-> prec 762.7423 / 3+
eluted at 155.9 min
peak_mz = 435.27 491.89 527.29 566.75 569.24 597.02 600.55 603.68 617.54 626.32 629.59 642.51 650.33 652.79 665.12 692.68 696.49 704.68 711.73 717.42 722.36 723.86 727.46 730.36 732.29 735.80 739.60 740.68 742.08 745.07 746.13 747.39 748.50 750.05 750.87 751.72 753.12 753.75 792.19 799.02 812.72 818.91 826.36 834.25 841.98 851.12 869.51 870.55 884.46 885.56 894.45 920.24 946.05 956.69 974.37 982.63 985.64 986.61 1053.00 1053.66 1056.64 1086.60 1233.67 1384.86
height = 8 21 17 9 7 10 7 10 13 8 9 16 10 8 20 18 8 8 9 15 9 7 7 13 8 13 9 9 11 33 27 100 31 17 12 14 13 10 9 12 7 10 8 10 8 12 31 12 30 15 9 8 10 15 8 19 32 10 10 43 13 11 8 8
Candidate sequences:
- [TMT6plex]-YLESFLAFTTHPSQFLR | very high
Mods: a TMT 6/10/11-plex tag on the N-terminus
Formula: C106[13C]4H161N24[15N]O28
Monoisotopic mass: 2285.2047 Da
Precursor error: +0.1 ppm
Intensity explained: 46%
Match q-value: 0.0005
Taxon: Homo sapiens
Order not fixed by the main ion series: Y1-E3, S13-L16
Matched peaks: y10²⁺ = 617.54; b9-H2O²⁺ = 642.51; y5 = 650.33; y11²⁺ = 652.79; b4 = 722.36; y6 = 747.39; y6+i = 748.50; b12²⁺ = 818.91; y14²⁺ = 826.36; b5 = 869.51; b5+i = 870.55; y7 = 884.46; y7+i = 885.56; b6 = 982.63; y8 = 985.64; y8+i = 986.61; b7 = 1053.66; b16²⁺ = 1056.64; y9 = 1086.60; y10 = 1233.67; b10-H2O = 1384.86

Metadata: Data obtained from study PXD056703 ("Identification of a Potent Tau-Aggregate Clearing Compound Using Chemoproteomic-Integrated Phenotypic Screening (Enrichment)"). Organism(s): Homo sapiens. The sample: strain: SH-SY5Y; material: cell lysate; extract: streptavidin enrichment of probe-labelled proteins. The proteins underwent trypsin digestion. Mass spectrometer: Orbitrap Fusion Lumos. Fragmentation method: CID. Fragment m/z values are accurate only to about 0.5.